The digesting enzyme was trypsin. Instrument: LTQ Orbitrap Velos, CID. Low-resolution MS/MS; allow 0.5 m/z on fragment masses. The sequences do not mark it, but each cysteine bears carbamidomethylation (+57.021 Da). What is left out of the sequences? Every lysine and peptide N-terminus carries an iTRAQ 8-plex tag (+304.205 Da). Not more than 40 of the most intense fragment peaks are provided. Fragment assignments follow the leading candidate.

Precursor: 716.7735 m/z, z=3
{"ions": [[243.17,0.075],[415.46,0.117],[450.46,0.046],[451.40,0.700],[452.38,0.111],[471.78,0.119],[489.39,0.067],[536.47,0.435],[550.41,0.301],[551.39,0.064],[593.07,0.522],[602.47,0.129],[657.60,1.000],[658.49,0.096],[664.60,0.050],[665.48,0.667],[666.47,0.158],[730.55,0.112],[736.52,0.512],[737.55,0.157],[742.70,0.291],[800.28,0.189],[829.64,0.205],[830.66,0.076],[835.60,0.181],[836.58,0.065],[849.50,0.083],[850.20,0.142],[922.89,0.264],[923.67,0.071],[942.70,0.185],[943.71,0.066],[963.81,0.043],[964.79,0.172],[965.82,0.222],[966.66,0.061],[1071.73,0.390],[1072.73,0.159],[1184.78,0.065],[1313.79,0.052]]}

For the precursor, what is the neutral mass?
(m/z − 1.00728) × 3 = 2147.299 Da.

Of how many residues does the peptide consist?
14 residues.

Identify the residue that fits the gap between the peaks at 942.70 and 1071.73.
Observed difference: 129.03. Matching residue: glutamate (E). Residue mass: 129.04.

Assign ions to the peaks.
451.40	y1
550.41	y2
665.48	y3
736.52	y4
835.60	y5
964.79	y6
489.39	b2
602.47	b3
730.55	b4
829.64	b5
415.46	b5^2+
942.70	b6
1071.73	b7
536.47	b7^2+
1184.78	b8
593.07	b8^2+
1313.79	b9
657.60	b9^2+
742.70	b11^2+
800.28	b12^2+
849.50	b13^2+
452.38	y1 isotope
551.39	y2 isotope
666.47	y3 isotope
737.55	y4 isotope
836.58	y5 isotope
943.71	b6 isotope
1072.73	b7 isotope

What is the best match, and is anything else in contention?
1) ALIQVLELEVADVK: secure

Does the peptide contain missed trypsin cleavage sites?
Missed sites: 0.

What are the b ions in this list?
b2, b3, b4, b5, b6, b7, b8, b9, b11, b12 and b13.

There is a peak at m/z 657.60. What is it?
The peak at m/z 657.60 is the ion b9^2+, which here means the first 9 residues (ALIQVLELE), charge 2+.

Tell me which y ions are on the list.
y1, y2, y3, y4, y5 and y6.